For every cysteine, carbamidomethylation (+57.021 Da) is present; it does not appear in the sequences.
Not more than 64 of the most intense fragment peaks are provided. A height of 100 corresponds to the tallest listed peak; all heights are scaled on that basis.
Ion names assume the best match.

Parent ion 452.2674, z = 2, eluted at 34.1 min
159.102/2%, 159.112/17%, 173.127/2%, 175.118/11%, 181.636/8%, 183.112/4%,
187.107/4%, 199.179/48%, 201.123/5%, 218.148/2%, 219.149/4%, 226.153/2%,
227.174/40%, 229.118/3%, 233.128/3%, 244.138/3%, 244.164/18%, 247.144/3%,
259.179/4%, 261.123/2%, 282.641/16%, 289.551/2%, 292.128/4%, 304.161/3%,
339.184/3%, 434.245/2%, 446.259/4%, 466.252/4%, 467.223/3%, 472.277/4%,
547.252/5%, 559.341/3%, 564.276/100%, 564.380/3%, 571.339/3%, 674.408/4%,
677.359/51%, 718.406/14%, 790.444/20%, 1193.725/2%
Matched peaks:
* 175.118 = y1+ +R
* 304.161 = y2+ +E
* 467.223 = y3+ +Y
* 564.276 = y4+ +P
* 282.641 = y4++
* 677.359 = y5+ +L
* 339.184 = y5++
* 790.444 = y6+ +L
* 227.174 = b2+ +IL
* 547.252 = y4-NH3+
* 199.179 = a2+
* 233.128 = PY-CO internal
* 261.123 = PY internal
Ranking: {"ILLPYER": "99%"}
Modifications: none
Calculated monoisotopic mass: 902.5226 Da
Error: -2.5 ppm
Backbone bonds with an ion: 6 of 6
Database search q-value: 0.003
Protein: SWI/SNF chromatin-remodeling complex subunit SWI1 (SWI1, P09547)
Position in protein: 484-490
Organism: Saccharomyces cerevisiae
Residues the ladder does not order: none

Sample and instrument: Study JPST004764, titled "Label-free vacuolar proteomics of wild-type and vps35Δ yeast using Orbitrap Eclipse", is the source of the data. The sample comes from Saccharomyces cerevisiae. The sample: strain: BY4741; material: isolated vacuoles; genotype: vps35 deletion; time: stationary phase. Protease for the digest: trypsin. Precursors were fragmented using HCD; instrument: Orbitrap Eclipse.